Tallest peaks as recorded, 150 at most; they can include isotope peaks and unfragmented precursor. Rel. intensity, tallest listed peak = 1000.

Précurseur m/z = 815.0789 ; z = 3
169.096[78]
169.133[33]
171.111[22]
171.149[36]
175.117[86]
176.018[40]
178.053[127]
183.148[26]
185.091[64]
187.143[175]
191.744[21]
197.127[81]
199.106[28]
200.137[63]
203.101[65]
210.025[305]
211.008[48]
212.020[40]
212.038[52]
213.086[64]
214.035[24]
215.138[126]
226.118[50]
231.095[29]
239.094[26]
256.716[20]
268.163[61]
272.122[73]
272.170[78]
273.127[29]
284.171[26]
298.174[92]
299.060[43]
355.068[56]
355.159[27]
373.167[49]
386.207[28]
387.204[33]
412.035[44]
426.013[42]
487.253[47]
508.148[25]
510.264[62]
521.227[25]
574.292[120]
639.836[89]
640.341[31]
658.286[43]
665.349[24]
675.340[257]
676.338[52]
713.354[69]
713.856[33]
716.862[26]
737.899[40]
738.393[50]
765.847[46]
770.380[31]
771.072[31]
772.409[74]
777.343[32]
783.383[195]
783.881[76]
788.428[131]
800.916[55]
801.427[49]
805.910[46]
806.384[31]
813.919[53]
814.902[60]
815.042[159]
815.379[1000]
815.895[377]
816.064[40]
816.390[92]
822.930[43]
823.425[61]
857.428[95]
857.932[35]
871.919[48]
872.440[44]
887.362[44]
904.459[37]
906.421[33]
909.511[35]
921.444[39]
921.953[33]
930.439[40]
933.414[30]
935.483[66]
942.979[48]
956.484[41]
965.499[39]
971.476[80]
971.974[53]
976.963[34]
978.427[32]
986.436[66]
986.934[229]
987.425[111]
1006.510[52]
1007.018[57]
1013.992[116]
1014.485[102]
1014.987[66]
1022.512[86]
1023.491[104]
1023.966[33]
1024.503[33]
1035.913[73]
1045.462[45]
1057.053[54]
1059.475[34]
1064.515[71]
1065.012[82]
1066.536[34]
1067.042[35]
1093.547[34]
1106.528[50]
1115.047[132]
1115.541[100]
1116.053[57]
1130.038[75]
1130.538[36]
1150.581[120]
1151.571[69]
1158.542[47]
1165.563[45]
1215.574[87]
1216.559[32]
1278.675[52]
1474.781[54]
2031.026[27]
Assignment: LTTTGQVTS[+79.9663]PVKGASFITSTNPR (confident)
PTMs: phosphorylation on S9
Monoisotopic mass: 2442.2156 Da
Precursor error: -0.3 ppm
Species: Mus musculus
Measured neutral mass: 2442.215 Da
What each peak is:
  175.12 y1
  272.17 y2
  386.21 y3
  487.25 y4
  574.29 y5
  675.34 y6
  788.43 y7
  935.48 y8
  1022.51 y9
  1093.55 y10
  1150.58 y11
  1278.68 y12
  639.84 y12++
  1474.78 y14
  737.90 y14++
  871.92 y16++
  921.44 y17++
  1013.99 y19++
  1064.52 y20++
  1115.05 y21++
  215.14 b2
  1165.56 b11
  185.09 y3-NH3++
  772.41 y15-H3PO4++
  822.93 y16-H3PO4++
  872.44 y17-H3PO4++
  976.96 y18-NH3++
  1106.53 y21-NH3++
  197.13 b2-H2O
  298.17 b3-H2O
  187.14 a2
  640.34 y12++ isotope
  676.34 y6 isotope
  738.39 y14++ isotope
  823.43 y16-H3PO4++ isotope
  921.95 y17++ isotope
  1014.49 y19++ isotope
  1014.99 y19++ 2nd isotope
  1065.01 y20++ isotope
  1115.54 y21++ isotope
  1116.05 y21++ 2nd isotope
  1151.57 y11 isotope

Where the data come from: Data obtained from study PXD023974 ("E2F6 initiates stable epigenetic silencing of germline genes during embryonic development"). The sample was sourced from Mus musculus. Sample conditions: strain: E14TG2a embryonic stem cells; material: nuclear extract; genotype: control (no tagged E2F6); treatment: anti-HA immunoprecipitation. Acquisition was done on Q Exactive Plus.